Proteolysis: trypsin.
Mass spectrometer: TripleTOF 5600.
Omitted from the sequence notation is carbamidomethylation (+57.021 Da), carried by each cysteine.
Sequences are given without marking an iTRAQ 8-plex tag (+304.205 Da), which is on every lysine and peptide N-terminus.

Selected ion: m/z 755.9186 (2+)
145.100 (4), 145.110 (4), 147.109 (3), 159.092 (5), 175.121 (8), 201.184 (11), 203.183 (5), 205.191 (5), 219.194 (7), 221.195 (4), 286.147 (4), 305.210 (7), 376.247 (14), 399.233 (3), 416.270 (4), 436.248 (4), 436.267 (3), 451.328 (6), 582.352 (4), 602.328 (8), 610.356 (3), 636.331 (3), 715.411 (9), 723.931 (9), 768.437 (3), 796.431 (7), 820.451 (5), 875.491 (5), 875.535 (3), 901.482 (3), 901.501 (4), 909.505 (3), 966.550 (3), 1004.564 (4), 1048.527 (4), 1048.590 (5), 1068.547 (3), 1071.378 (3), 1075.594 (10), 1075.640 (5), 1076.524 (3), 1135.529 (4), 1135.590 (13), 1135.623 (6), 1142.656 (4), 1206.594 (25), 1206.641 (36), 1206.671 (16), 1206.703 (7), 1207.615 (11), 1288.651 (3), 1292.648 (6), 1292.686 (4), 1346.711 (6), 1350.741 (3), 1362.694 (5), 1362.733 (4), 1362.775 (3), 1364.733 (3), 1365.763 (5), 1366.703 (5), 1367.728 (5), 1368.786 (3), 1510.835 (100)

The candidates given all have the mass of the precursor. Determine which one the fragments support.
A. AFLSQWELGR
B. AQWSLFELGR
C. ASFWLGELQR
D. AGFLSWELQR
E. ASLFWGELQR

C

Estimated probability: 0.99
Peak annotations: 175.121 is y1 +R, 602.328 is y5, 715.411 is y6 +L, 901.482 is y7 +W, 1135.590 is y9 +SF, 376.247 is b1 +A, 610.356 is b3 +SF, 796.431 is b4 +W, 909.505 is b5 +L, 966.550 is b6 +G, 286.147 is y2-NH3, 399.233 is y3-NH3, 582.352 is a3, 768.437 is a4, 1510.835 is p, 159.092 is immonium W, 305.210 is whole tag